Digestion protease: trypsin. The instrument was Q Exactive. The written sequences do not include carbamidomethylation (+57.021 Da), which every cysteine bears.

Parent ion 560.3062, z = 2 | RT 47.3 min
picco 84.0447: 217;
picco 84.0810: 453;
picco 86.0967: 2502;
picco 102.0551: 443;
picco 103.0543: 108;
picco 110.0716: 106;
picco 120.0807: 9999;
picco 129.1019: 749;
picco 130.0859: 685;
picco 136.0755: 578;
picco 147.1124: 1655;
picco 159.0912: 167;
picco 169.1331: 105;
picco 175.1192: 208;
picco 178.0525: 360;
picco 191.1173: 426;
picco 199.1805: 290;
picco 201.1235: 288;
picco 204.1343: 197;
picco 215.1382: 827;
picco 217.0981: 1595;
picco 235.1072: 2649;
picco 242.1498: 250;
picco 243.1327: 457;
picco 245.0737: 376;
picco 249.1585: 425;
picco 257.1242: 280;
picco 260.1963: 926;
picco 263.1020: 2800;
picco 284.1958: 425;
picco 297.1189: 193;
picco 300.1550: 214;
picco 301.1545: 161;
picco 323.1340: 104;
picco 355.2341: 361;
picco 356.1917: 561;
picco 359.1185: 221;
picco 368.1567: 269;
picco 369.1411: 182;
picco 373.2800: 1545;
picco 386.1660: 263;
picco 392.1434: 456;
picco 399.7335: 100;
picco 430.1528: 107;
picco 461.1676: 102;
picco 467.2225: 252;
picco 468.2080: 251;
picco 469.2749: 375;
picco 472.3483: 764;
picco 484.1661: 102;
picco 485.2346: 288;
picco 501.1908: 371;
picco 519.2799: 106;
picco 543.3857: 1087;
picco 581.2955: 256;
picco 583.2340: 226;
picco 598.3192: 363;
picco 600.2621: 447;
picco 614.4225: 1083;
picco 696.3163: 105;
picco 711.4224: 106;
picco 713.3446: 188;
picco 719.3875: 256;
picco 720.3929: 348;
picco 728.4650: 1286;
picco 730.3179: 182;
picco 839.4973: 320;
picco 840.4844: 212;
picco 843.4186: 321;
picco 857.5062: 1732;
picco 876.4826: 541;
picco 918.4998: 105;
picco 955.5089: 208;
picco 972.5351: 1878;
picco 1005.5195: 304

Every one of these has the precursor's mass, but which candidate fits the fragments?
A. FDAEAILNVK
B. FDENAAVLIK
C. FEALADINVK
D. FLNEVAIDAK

Choice B, FDENAAVLIK. Matched b and y ions by option: 4 for A, 11 for B, 2 for C and 2 for D.

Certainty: confident
Fragment annotation: Imm-F = 120.08, b2 = 263.10, a2 = 235.11, Imm-L/I = 86.10, y9 = 972.54, y8 = 857.51, y1 = 147.11, y3 = 373.28, y7 = 728.47, y5 = 543.39, y6 = 614.42, y2 = 260.20, y4 = 472.35, y1-H2O = 129.10, y1-NH3 = 130.09, internal NAAV = 356.19, b3 = 392.14, Imm-K-NH3 = 84.08, Imm-E = 102.06, internal AVL = 284.20, internal AAVL = 355.23, y8-H2O = 839.50, internal NAA = 257.12, internal ENAA = 386.17, internal AAV = 242.15, internal DEN = 359.12, Imm-E-H2O = 84.04, y8-NH3 = 840.48, y9-NH3 = 955.51, internal DENA = 430.15